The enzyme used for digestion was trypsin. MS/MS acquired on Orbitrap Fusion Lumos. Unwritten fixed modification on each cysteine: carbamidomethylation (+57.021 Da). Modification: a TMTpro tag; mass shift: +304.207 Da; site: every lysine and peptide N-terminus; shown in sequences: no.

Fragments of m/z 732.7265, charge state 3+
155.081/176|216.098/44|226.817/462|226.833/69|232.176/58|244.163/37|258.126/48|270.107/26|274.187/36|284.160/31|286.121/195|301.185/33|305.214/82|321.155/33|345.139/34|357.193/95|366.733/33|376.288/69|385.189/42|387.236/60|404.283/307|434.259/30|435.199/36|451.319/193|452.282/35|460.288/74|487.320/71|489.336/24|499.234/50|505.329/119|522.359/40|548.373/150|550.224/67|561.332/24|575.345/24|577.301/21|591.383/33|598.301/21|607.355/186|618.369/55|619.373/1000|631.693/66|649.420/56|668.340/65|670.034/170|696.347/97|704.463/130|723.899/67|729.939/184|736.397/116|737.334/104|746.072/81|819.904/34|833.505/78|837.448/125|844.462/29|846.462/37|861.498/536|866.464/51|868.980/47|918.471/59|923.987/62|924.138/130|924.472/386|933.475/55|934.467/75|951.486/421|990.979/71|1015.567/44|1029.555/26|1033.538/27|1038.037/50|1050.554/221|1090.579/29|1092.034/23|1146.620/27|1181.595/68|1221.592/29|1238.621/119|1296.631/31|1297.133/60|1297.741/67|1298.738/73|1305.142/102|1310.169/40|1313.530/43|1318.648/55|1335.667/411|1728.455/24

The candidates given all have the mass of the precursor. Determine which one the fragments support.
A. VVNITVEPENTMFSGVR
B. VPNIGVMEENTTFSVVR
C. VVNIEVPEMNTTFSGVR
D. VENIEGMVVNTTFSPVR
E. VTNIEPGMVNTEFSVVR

Choice E (VTNIEPGMVNTEFSVVR). b and y ions with a match: 3 for A, 5 for B, 2 for C, 2 for D and 17 for E.

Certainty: 99%
Annotation:
155.081  int. PG
216.098  int. TN
274.187  y2
286.121  int. PGM
305.214  whole tag
345.139  int. NTE
376.288  a1
385.189  int. PGMV
404.283  b1
460.288  y4
487.320  b2-H2O
499.234  int. PGMVN
505.329  b2
591.383  a3
598.301  y16(3+)
607.355  y5
619.373  b3
668.340  y12(2+)
736.397  y6
833.505  a5
837.448  y7
844.462  b5-NH3
861.498  b5
933.475  y8-H2O
934.467  y8-NH3
951.486  y8
1015.567  b7
1033.538  y9-NH3
1050.554  y9
1146.620  b8
1181.595  y10
1221.592  y11-NH3
1238.621  y11
1318.648  y12-NH3
1335.667  y12